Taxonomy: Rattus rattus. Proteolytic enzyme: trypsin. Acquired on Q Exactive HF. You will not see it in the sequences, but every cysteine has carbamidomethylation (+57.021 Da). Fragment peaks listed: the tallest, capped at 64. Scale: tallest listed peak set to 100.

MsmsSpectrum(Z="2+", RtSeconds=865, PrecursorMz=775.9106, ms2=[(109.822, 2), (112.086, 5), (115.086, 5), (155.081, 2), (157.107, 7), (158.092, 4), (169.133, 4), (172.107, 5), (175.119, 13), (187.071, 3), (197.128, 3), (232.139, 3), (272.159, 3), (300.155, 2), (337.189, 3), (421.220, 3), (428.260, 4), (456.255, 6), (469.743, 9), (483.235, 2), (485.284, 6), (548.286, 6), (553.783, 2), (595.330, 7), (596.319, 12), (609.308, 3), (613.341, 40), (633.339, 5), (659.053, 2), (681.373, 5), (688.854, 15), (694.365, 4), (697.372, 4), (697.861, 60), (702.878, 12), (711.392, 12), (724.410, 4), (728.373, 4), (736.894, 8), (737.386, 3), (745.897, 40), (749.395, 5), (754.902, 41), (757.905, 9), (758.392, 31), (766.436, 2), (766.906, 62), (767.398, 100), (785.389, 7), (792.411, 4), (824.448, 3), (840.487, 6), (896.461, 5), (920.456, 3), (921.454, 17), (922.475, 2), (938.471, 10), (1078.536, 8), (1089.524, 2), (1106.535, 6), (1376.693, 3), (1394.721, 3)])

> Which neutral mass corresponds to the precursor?
M = (m/z − 1.00728) × 2 = 1549.807 Da.

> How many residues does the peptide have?
15 residues long.

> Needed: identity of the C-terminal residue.
Arginine, i.e. R.

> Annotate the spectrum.
112.086: immonium R-17
155.081: GP internal
157.107: y1-18
158.092: y1-17
169.133: PV-28 internal
175.119: y1
187.071: b2
197.128: PV internal
232.139: y2
272.159: a3
300.155: b3
428.260: y4
456.255: b4
469.743: b9^2
485.284: y5
548.286: y11^2
596.319: y6-17
613.341: y6
688.854: b14^2
702.878: y14-17^2
711.392: y14^2
728.373: y7
749.395: b7-17
766.436: b7
766.906: parent-18^2
767.398: parent-17^2
785.389: y8
920.456: b9-18
921.454: b9-17
938.471: b9
1078.536: y11-17
1106.535: b11-17
1376.693: b14

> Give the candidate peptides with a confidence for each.
#1 EGIRGPRGDQGPVGR (confidence 0.99)